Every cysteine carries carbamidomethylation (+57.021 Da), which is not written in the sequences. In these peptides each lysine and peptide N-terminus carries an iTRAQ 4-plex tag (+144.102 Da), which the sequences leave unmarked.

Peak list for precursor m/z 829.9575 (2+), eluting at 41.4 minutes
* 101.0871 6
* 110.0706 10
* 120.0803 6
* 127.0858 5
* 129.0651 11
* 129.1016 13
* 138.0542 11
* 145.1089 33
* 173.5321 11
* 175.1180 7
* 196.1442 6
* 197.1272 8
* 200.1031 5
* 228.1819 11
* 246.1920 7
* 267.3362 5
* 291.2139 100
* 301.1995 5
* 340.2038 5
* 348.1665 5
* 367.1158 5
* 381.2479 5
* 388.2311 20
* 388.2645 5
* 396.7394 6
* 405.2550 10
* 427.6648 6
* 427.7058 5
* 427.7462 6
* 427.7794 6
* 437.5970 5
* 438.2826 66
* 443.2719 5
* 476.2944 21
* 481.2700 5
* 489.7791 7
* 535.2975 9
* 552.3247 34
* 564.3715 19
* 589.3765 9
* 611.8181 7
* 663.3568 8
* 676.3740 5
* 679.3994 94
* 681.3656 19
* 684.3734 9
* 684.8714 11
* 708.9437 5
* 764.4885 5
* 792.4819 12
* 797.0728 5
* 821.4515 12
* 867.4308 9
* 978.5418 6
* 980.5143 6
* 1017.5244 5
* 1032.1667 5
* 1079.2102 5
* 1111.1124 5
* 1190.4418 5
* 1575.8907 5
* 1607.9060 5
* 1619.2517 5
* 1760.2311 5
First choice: FKDLGEENFK
Reliability: 0.99
Competing matches: none close
Calculated monoisotopic mass: 1657.9041 Da
Precursor mass error: -2.2 ppm
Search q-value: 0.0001
Measured neutral mass: 1657.900 Da
Order not shown by the fragments: G5-E6
Fragment annotation: 291.2139: y1; 679.3994: b3; 438.2826: y2; 552.3247: y3; 145.1089: cleaved tag; 388.2311: int. KD; 564.3715: b2; 681.3656: y4; 821.4515: p-NH3(2+); 792.4819: b4; 684.8714: y9(2+) iso1; 535.2975: y3-NH3; 867.4308: y6; 684.3734: y9(2+); 663.3568: y4-H2O; 489.7791: b6(2+); 120.0803: immonium F; 980.5143: y7; 978.5418: b6; 764.4885: a4; 481.2700: b6-NH3(2+)

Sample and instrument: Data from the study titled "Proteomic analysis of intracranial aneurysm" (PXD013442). The material is from Homo sapiens. Sample conditions: material: brain vessel tissue; groups in itraq mix: control and three intracranial aneurysm subgroups (pooled). The digesting enzyme was trypsin. Fragment spectra were generated by HCD and measured on LTQ Orbitrap.